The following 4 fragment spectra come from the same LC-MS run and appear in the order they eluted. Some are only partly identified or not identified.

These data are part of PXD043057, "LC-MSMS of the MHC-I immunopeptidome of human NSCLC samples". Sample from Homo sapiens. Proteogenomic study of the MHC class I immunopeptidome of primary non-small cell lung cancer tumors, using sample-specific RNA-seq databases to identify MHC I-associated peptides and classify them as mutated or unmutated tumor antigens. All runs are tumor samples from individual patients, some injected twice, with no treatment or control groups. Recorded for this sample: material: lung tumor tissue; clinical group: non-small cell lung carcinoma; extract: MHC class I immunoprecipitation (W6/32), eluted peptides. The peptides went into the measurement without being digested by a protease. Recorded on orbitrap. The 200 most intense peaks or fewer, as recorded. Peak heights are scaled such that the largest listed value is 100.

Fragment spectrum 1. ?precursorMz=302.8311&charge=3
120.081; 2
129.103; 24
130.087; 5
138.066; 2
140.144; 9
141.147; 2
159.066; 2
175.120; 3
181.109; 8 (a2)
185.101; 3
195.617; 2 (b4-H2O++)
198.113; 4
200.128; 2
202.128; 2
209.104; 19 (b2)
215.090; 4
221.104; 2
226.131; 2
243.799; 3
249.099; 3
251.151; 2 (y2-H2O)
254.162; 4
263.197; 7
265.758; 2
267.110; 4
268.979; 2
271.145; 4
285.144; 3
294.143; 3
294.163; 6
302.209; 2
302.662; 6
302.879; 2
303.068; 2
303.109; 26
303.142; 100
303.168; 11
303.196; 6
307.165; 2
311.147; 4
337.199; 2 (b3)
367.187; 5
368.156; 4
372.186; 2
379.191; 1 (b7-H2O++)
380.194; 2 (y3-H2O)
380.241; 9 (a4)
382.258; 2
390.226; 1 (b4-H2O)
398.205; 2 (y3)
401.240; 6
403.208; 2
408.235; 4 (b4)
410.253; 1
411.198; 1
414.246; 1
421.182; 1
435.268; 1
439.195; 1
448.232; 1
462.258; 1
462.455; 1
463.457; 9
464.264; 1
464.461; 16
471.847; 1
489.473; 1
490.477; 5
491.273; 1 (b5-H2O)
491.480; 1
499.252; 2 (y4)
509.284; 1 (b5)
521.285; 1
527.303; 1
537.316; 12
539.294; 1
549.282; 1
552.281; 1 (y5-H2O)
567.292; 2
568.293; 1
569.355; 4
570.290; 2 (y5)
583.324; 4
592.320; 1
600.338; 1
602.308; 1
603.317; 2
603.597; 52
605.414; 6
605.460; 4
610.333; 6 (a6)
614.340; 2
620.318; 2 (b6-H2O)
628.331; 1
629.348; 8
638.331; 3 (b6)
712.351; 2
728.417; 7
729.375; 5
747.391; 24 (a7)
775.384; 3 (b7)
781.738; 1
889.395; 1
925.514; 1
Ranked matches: {"HAKATEHL": 0.90}
Elemental formula: C39H63N13O12
Error: -0.5 ppm
Intensity explained: 18%
Cleavages seen: 6 of 7
From protein: Apolipoprotein A-I (APOA1, P02647)
Residues: 217-224
Protein's organism: Homo sapiens

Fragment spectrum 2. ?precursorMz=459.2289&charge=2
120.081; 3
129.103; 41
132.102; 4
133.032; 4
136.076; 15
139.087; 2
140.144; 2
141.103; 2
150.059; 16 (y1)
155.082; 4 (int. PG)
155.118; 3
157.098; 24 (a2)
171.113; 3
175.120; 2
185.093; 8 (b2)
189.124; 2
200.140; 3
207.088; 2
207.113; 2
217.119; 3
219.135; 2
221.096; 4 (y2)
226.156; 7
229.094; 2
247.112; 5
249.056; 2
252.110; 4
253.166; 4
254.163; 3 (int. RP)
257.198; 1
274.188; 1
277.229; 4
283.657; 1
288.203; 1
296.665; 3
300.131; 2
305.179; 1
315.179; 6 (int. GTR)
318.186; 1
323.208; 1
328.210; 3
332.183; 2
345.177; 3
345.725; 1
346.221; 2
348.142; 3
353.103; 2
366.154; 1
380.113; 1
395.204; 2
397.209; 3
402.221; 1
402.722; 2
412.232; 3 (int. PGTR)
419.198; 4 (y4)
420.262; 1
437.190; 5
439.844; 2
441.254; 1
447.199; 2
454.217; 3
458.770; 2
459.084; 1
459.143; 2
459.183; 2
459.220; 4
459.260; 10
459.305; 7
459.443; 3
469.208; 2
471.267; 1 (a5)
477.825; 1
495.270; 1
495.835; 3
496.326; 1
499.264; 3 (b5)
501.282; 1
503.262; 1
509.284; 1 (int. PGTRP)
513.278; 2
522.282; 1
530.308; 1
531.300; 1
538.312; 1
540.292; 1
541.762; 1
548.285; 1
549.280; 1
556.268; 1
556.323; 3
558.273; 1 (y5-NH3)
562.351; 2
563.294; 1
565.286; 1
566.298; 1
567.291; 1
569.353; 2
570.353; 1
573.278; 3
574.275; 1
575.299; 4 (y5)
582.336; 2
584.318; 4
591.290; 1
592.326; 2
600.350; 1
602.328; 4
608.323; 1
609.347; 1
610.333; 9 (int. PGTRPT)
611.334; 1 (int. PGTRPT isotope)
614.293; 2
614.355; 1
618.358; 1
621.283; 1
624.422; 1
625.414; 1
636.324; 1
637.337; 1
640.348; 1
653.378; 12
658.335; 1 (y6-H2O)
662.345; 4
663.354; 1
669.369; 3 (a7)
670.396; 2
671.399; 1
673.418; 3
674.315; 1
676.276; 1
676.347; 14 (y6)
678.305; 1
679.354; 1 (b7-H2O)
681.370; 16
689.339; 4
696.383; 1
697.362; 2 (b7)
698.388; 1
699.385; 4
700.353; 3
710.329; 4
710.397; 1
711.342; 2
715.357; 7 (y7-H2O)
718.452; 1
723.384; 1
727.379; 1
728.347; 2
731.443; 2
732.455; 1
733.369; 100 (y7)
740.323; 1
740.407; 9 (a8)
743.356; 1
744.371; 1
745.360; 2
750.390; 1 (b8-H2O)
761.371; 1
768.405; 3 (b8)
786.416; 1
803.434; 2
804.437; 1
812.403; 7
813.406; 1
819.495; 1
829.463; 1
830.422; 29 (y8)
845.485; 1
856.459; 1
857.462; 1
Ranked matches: {"SPGTRPTAM": 0.99}
Elemental formula: C37H64N12O13S
Error: -0.4 ppm
Intensity explained: 43%
Cleavages seen: 7 of 8
From protein: Basic helix-loop-helix ARNT-like protein 2 (BMAL2, Q8WYA1)
Residues: 30-38
Protein's organism: Homo sapiens

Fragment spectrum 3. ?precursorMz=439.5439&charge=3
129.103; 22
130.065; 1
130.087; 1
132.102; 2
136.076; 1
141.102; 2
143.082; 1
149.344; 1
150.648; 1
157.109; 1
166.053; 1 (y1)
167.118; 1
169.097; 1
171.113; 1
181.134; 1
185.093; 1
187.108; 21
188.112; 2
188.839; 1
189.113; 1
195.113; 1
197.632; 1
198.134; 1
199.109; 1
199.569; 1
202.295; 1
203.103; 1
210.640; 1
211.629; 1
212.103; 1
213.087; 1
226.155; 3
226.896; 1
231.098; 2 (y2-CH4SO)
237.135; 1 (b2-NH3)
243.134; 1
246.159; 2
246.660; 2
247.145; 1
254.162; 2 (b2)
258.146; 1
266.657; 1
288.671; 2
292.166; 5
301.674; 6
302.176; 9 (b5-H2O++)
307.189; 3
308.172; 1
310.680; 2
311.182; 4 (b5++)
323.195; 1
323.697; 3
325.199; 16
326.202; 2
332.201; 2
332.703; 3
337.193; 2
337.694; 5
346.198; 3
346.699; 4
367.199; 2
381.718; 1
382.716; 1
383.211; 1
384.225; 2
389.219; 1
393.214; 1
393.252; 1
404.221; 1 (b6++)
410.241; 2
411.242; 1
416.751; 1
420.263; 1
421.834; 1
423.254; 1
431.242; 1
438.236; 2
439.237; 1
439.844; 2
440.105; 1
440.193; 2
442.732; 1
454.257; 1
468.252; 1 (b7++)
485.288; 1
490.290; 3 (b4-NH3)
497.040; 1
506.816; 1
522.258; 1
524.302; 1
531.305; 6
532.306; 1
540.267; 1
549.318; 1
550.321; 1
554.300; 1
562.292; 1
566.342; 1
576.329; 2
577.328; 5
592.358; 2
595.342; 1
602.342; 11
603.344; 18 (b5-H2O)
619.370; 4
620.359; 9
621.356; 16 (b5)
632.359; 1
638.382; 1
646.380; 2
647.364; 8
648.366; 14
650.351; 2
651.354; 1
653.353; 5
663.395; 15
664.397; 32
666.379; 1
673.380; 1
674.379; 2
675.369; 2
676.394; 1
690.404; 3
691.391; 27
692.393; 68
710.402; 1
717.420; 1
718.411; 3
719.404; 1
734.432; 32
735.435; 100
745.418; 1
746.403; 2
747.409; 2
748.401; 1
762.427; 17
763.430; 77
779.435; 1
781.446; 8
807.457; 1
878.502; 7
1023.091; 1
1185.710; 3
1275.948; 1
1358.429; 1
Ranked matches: {"RPRPNWQSEM[Oxidation]": 0.65, "none of these": 0.35}

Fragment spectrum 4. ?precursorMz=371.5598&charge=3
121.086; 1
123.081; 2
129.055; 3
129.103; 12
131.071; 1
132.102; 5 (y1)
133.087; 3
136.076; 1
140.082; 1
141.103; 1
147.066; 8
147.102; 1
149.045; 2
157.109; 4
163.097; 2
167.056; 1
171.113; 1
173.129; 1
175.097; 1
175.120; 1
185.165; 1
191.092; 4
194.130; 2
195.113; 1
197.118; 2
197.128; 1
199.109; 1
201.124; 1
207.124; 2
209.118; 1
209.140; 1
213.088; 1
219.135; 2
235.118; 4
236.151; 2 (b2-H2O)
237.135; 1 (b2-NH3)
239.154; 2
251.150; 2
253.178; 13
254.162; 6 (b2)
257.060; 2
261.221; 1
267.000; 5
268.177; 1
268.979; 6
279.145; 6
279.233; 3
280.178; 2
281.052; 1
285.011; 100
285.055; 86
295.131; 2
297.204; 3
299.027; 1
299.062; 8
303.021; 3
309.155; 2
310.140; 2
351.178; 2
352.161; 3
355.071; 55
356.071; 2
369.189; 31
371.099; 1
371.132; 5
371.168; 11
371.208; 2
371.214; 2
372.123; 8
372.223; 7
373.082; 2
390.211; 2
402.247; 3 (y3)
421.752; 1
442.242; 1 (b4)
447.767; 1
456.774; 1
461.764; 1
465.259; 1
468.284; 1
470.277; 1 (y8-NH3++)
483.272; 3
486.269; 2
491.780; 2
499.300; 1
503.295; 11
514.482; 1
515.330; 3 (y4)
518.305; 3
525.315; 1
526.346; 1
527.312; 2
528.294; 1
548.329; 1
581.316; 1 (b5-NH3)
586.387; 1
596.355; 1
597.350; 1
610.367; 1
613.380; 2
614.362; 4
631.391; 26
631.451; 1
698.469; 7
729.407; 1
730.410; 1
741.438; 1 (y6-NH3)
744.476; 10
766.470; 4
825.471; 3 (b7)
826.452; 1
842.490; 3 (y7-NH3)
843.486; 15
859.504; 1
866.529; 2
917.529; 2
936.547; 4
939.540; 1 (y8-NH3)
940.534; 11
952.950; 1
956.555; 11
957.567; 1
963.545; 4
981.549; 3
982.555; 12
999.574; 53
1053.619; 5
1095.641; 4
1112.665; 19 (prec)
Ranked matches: {"RPTSRLNRL": 0.90}
Elemental formula: C46H85N19O13
Error: +0.1 ppm
Intensity explained: 7%
Cleavages seen: 6 of 8
From protein: Nuclear receptor coactivator 1 (NCOA1, Q15788)
Residues: 860-868
Protein's organism: Homo sapiens
Further peaks fit a co-eluting peptide: RPDLKRQSL, 3+, precursor 371.56. Ions: 219.135 y2; 369.189 b3; 503.295 y4; 610.367 b5; 631.391 y5; 744.476 y6; 766.470 b6; 859.504 y7; 956.555 y8